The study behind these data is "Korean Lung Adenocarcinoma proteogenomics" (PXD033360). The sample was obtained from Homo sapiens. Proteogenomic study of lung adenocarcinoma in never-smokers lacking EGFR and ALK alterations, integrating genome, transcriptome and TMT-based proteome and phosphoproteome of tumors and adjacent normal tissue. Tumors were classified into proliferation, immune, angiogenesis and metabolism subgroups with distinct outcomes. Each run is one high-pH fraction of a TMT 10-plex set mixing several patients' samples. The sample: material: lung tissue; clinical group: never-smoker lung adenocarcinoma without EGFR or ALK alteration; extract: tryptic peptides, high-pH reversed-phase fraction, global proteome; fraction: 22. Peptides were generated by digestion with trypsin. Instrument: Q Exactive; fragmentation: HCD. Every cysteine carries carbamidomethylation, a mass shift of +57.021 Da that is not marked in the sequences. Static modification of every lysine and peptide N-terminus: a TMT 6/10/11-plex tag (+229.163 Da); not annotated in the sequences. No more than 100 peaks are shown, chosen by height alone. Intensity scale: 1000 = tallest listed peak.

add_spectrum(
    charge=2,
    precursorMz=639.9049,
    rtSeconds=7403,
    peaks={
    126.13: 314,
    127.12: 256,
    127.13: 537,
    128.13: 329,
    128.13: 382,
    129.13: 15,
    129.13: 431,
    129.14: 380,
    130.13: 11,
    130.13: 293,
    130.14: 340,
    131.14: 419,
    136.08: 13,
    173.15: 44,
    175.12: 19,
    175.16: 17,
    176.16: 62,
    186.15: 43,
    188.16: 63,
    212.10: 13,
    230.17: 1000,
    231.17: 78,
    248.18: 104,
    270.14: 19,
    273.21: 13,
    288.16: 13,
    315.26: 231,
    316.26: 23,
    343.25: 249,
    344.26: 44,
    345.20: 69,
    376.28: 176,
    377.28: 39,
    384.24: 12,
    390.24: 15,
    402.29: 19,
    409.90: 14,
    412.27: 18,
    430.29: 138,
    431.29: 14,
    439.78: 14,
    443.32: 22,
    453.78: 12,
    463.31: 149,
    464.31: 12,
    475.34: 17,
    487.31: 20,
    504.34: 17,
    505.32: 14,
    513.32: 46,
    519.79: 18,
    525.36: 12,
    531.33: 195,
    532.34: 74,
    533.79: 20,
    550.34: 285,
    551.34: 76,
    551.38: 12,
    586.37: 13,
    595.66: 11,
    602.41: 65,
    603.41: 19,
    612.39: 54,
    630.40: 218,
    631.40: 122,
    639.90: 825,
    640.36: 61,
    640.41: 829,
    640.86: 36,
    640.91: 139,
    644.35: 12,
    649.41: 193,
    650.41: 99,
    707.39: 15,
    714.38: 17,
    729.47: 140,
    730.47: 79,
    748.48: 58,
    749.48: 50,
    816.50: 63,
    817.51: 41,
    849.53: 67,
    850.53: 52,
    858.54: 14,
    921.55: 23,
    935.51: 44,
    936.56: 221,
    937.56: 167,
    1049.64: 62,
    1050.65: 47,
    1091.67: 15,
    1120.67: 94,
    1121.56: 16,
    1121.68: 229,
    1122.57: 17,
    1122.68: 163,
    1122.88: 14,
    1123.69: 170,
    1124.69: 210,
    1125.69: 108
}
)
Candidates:
1) ISTVVSSK, 0.99
PTMs: only the fixed ones
Calculated mass: 1277.7960 Da
Precursor mass error: -0.6 ppm
Intensity explained: 83%
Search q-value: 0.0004
Protein: Signal recognition particle 14 kDa protein (SRP14, P37108)
Position in protein: 67-74
Species: Homo sapiens
Labelled peaks:
mz,ion
126.13,reporter ion
127.12,reporter ion
127.13,reporter ion
128.13,reporter ion
128.13,reporter ion
129.13,reporter ion
129.13,reporter ion
129.14,reporter ion
130.13,reporter ion
130.13,reporter ion
130.14,reporter ion
131.14,reporter ion
230.17,whole tag
231.17,whole tag 13C
270.14,STV-18 internal
288.16,STV internal
315.26,a1
316.26,a1 13C
343.25,b1
344.26,b1 13C
376.28,y1
377.28,y1 13C
402.29,a2
412.27,b2-18
430.29,b2
431.29,b2 13C
463.31,y2
464.31,y2 13C
513.32,b3-18
531.33,b3
532.34,b3 13C
550.34,y3
551.34,y3 13C
602.41,a4
603.41,a4 13C
612.39,b4-18
630.40,b4
631.40,b4 13C
639.90,prec^2
640.41,prec^2 13C
640.91,prec^2 13C2
649.41,y4
650.41,y4 13C
729.47,b5
730.47,b5 13C
748.48,y5
749.48,y5 13C
816.50,b6
817.51,b6 13C
849.53,y6
850.53,y6 13C
936.56,y7
937.56,y7 13C